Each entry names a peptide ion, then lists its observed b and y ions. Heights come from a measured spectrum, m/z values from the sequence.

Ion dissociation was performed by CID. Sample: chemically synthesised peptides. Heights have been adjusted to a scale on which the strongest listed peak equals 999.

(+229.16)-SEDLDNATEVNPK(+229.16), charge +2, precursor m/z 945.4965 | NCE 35
317.202=40 = b1+ | 376.276=220 = y1+ | 446.245=110 = b2+ | 473.328=999 = y2+ | 561.272=729 = b3+ | 587.371=330 = y3+ | 674.356=100 = b4+ | 686.440=250 = y4+ | 789.383=979 = b5+ | 815.482=110 = y5+ |
903.426=190 = b6+ | 916.530=170 = y6+ | 974.463=190 = b7+ | 987.567=140 = y7+ | 1075.510=100 = b8+ | 1101.610=689 = y8+ | 1204.553=360 = b9+ | 1216.637=120 = y9+ | 1303.621=470 = b10+ | 1329.721=430 = y10+ |
1417.664=709 = b11+ | 1444.748=80 = y11+ | 1514.717=20 = b12+ | 1573.791=30 = y12+

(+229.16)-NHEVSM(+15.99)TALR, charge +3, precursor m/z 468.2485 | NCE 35
175.119=30 = y1+ | 230.648=20 = y4++ | 241.140=130 = b2++ | 288.203=30 = y2+ | 305.661=999 = b3++ | 344.213=60 = b1+ | 347.681=70 = y6++ | 355.195=659 = b4++ | 359.240=80 = y3+ | 397.215=50 = y7++ |
398.711=110 = b5++ | 460.288=130 = y4+ | 461.737=40 = y8++ | 472.229=20 = b6++ | 481.272=310 = b2+ | 522.753=20 = b7++ | 530.266=10 = y9++ | 558.271=50 = b8++ | 607.323=110 = y5+ | 610.315=130 = b3+ |
614.813=20 = b9++ | 694.355=460 = y6+ | 709.383=60 = b4+ | 793.424=180 = y7+ | 796.415=20 = b5+ | 922.466=10 = y8+

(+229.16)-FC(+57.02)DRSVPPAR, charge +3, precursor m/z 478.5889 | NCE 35
175.119=250 = y1+ | 220.634=80 = y4++ | 246.156=10 = y2+ | 313.685=20 = y6++ | 343.209=100 = y3+ | 377.239=100 = b1+ | 391.735=849 = y7++ | 404.702=330 = b4++ | 440.262=619 = y4+ | 448.218=310 = b5++ |
449.249=70 = y8++ | 497.753=559 = b6++ | 529.264=80 = y9++ | 537.269=100 = b2+ | 539.330=180 = y5+ | 546.279=180 = b7++ | 594.805=240 = b8++ | 626.362=270 = y6+ | 630.324=999 = b9++ | 652.296=549 = b3+ |
782.463=20 = y7+ | 994.498=10 = b6+